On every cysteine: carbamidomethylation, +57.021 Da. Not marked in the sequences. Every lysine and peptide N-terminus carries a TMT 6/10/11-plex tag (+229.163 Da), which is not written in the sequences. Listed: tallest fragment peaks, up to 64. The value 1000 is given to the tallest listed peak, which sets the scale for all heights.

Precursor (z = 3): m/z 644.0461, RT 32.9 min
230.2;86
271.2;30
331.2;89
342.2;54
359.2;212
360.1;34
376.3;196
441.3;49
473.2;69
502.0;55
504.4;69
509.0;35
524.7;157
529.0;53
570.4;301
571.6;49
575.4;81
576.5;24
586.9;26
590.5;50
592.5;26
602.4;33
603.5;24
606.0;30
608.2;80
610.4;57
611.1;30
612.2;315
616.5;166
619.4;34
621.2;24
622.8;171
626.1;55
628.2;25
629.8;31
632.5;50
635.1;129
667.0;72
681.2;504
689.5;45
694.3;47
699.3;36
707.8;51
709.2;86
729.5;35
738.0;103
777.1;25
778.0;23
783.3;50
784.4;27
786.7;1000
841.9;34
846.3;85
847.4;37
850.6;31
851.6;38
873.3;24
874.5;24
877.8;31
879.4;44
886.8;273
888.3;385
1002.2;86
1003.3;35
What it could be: {"EPPSAYKEPPK": "99%"}
PTMs: only the fixed ones; Formula: C81[13C]12H147N16[15N]3O24; Mass error: -0.8 ppm; Bond coverage: 9 of 10; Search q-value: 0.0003; Protein: Cyclin-dependent kinase 13 (CDK13, Q14004); Protein positions: 288-298; Organism: Homo sapiens; Precursor neutral mass: 1929.116 Da; Order not fixed by the main ion series: S4-A5
Annotation:
* 786.7 = y10++
* 681.2 = b8++
* 570.4 = y3
* 359.2 = b1
* 376.3 = y1
* 616.5 = b7++
* 524.7 = y10+++
* 738.0 = y9++
* 331.2 = a1
* 473.2 = y2
* 610.4 = y6++
* 529.0 = y5++
* 571.6 = y3 isotope
* 689.5 = y8++
* 699.3 = y4
* 360.1 = b1 isotope

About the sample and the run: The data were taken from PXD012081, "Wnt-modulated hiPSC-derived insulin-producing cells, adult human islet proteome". Sample from Homo sapiens. Experimental condition: run type: fraction series; material: hiPSC-derived pancreatic endocrine cells and adult pancreatic islets (mixed in TMT pool); extract: basic pH reversed-phase peptide fraction. The proteins had been digested by trypsin. Instrument and fragmentation method: Orbitrap Fusion, CID. Fragments were measured at unit resolution, so match them within 0.5 m/z.